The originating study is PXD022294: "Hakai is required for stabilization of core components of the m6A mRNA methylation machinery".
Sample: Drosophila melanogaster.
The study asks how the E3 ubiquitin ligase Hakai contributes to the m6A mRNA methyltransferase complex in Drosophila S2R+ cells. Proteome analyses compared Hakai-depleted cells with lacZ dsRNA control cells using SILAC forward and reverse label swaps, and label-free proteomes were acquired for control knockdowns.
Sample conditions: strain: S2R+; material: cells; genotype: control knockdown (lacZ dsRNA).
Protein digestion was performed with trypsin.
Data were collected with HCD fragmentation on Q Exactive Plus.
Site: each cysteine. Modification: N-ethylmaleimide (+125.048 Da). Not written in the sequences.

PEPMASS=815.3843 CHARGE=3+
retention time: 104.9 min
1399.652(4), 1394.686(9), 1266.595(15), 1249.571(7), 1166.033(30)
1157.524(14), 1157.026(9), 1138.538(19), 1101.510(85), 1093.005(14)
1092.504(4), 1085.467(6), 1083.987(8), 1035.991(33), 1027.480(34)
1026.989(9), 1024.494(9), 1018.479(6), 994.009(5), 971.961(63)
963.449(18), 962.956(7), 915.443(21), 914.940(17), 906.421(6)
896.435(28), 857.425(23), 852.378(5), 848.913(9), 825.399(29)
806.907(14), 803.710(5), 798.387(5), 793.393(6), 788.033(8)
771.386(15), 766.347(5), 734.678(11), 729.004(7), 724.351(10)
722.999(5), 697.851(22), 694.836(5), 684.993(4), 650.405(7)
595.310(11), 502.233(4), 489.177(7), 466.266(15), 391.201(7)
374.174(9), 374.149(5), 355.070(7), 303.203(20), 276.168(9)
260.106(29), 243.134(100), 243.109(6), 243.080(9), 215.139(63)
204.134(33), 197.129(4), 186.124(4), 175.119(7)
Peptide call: IEMQNDTAFKQNQATEEYVGK
Est. probability: 99%
PTMs: none; Chemical formula: C104H162N28O38S; Precursor mass error: -0.6 ppm; Intensity explained: 88%; Bond coverage: 19 of 20; Order not shown by the fragments: G20-K21
What each peak is:
- 186.12: y2-18
- 204.13: y2
- 215.14: a2
- 243.11: int. QN
- 243.13: b2
- 260.11: int. MQ
- 303.20: y3
- 374.15: int. MQN
- 374.17: b3
- 466.27: y4
- 489.18: int. MQND
- 502.23: b4
- 595.31: y5
- 697.85: y12(2+)
- 724.35: y6
- 734.68: y19(3+)
- 766.35: b13-17(2+)
- 771.39: y13(2+)
- 798.39: y14-17(2+)
- 806.91: y14(2+)
- 825.40: y7
- 848.91: y15-17(2+)
- 857.43: y15(2+)
- 896.44: y8
- 906.42: y16-17(2+)
- 914.94: y16(2+)
- 915.44: y16(2+) M+1
- 962.96: y17-18(2+)
- 963.45: y17-17(2+)
- 971.96: y17(2+)
- 1024.49: y9
- 1026.99: y18-18(2+)
- 1027.48: y18-17(2+)
- 1035.99: y18(2+)
- 1092.50: y19-18(2+)
- 1093.01: y19-17(2+)
- 1101.51: y19(2+)
- 1138.54: y10
- 1157.03: y20-18(2+)
- 1157.52: y20-17(2+)
- 1166.03: y20(2+)
- 1249.57: y11-17
- 1266.60: y11
- 1394.69: y12